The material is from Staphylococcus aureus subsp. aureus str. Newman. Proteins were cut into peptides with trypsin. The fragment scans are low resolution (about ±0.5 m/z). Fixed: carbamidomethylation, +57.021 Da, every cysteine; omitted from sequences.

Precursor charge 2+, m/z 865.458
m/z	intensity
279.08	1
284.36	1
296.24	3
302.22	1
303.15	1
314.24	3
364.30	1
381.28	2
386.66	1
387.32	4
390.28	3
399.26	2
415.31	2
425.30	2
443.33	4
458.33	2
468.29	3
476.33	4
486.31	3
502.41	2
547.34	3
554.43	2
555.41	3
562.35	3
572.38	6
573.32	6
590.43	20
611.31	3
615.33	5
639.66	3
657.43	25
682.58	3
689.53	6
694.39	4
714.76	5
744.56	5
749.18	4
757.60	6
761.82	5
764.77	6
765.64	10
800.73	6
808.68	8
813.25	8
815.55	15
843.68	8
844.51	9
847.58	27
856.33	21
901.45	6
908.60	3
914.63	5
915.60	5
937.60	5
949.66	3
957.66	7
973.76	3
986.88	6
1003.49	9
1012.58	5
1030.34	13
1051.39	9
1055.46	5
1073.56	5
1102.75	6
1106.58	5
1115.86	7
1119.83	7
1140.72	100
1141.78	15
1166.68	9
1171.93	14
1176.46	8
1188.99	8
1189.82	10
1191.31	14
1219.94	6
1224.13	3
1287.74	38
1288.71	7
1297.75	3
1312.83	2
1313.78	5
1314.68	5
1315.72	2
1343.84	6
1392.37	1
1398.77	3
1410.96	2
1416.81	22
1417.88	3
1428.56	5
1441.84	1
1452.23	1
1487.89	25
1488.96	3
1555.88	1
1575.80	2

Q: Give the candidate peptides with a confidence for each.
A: NKAEFPEVAELDLVR (prob. 0.99)

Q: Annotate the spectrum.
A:
387.32  y3 +LVR
502.41  y4 +D
815.55  y7 +AEL
914.63  y8 +V
1140.72  y10 +PE
1287.74  y11 +F
1416.81  y12 +E
1487.89  y13 +A
314.24  b3 +NKA
443.33  b4 +E
590.43  b5 +F
1343.84  b12
1555.88  b14 +LV
1398.77  y12-H2O
296.24  b3-H2O
425.30  b4-H2O
572.38  b5-H2O
415.31  a4
562.35  a5
856.33  precursor-H2O++
1141.78  y10 isotope
1288.71  y11 isotope
1417.88  y12 isotope
1488.96  y13 isotope

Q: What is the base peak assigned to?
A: The signal at m/z 1140.72 corresponds to y10, namely the last 10 residues (PEVAELDLVR), charge 1+.

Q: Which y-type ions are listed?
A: y3, y4, y7, y8, y10, y11, y12 and y13.

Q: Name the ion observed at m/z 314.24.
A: m/z 314.24 is identified as b3, representing the first 3 residues (NKA), charge 1+.

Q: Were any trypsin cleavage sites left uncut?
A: 1 missed, following K2.